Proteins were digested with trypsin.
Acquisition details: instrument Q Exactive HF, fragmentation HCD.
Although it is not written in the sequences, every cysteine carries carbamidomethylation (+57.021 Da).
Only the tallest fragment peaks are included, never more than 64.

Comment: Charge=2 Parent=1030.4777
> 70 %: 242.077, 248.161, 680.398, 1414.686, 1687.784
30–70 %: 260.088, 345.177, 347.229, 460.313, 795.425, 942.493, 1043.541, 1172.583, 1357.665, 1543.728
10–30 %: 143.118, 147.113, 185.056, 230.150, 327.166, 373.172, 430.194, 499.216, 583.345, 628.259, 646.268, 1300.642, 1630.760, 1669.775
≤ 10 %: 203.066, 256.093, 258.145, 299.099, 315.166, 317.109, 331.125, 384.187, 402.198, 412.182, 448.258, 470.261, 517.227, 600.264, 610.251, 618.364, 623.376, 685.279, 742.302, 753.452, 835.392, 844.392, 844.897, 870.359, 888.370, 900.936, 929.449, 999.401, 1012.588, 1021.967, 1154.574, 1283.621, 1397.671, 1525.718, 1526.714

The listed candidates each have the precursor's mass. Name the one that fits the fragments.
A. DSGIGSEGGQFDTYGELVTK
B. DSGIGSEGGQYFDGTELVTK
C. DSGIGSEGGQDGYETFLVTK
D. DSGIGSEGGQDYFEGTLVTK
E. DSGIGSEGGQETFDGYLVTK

The answer is E, DSGIGSEGGQETFDGYLVTK.

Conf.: 0.99
Peaks accounted for:
147.113,y1
248.161,y2
347.229,y3
460.313,y4
623.376,y5
680.398,y6
795.425,y7
942.493,y8
1043.541,y9
1172.583,y10
1300.642,y11
1357.665,y12
1414.686,y13
1543.728,y14
1630.760,y15
1687.784,y16
844.392,y16++
900.936,y17++
929.449,y18++
203.066,b2
260.088,b3
373.172,b4
430.194,b5
517.227,b6
646.268,b7
888.370,b10
230.150,y2-H2O
1154.574,y10-H2O
1283.621,y11-NH3
1397.671,y13-NH3
1525.718,y14-H2O
1526.714,y14-NH3
1669.775,y16-H2O
835.392,y16-H2O++
185.056,b2-H2O
242.077,b3-H2O
412.182,b5-H2O
499.216,b6-H2O
628.259,b7-H2O
685.279,b8-H2O
742.302,b9-H2O
870.359,b10-H2O
999.401,b11-H2O
345.177,a4
402.198,a5
1021.967,parent-NH3++
258.145,internal SGI
315.166,internal SGIG
331.125,internal GSEG
844.897,y16++ 13C